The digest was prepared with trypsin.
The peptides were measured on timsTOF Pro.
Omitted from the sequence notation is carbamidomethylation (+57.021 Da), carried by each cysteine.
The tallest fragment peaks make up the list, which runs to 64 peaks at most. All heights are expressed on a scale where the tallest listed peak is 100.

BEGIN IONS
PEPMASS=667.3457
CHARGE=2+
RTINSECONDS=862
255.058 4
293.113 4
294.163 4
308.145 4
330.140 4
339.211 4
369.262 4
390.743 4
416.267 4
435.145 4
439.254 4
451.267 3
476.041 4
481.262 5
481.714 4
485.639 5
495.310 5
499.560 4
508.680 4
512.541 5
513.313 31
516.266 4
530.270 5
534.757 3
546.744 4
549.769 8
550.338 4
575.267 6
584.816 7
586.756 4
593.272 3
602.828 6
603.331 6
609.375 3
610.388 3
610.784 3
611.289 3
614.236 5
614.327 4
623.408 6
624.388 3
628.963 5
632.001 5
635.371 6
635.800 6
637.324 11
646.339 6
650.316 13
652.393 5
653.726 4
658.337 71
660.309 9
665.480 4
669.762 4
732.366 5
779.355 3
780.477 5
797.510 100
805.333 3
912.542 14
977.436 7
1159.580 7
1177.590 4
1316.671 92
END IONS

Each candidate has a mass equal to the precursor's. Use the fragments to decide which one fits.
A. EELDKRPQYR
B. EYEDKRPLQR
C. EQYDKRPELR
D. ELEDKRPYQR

B. Matches among the b and y ions: 2 for A, 8 for B, 2 for C and 3 for D.

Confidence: very strong, 99%
Explained peaks:
293.113: b2+
390.743: y6-NH3++
416.267: y3+
513.313: y4+
516.266: b8++
602.828: y9++
603.331: y9++ 13C
652.393: y5-NH3+
658.337: prec-H2O++
780.477: y6-NH3+
797.510: y6+
912.542: y7+
1159.580: b9+